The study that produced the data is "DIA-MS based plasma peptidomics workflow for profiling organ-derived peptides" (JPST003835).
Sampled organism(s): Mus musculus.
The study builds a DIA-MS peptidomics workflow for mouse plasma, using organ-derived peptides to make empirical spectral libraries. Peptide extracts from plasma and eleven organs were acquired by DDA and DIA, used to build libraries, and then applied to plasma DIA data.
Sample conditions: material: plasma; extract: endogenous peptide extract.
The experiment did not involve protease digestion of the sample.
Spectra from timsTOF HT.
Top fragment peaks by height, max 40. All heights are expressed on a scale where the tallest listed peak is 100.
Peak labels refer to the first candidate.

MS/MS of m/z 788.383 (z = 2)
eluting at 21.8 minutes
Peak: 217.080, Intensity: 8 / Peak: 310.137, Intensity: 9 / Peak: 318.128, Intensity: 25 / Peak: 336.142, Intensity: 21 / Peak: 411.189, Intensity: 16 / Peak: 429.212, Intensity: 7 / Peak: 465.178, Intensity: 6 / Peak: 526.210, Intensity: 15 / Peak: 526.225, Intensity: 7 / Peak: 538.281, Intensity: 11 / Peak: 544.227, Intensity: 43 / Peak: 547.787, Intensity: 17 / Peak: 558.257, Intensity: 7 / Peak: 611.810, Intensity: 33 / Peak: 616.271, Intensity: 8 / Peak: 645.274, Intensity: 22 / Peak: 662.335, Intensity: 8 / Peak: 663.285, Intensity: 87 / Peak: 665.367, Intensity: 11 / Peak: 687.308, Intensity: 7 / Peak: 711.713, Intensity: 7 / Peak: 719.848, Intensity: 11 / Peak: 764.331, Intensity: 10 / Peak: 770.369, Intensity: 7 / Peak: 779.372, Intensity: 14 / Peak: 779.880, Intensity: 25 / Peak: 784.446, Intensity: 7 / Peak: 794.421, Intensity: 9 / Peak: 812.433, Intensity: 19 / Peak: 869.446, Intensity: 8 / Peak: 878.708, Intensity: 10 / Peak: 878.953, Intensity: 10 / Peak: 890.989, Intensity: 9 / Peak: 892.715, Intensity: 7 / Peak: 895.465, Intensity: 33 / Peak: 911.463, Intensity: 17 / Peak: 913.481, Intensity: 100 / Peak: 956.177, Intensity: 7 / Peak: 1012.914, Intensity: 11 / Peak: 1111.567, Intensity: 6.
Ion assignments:
217.080: y2-H2O+
318.128: y3-H2O+
336.142: y3+
465.178: y4+
544.227: internal PTETD
611.810: b11-H2O++
645.274: y6-H2O+
662.335: b12-H2O++
663.285: y6+
665.367: b6+
719.848: b13-H2O++
764.331: y7+
779.372: parent-H2O++
779.880: parent-NH3++
794.421: b7-H2O+
812.433: b7+
895.465: b8-H2O+
913.481: b8+
1111.567: b10+
Possible sequences:
  ILAHTEFTPTETDT 0.90
PTMs: none
Explained intensity: 71%
Bonds covered: 5 of 13
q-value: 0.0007
Neutral mass: 1574.751 Da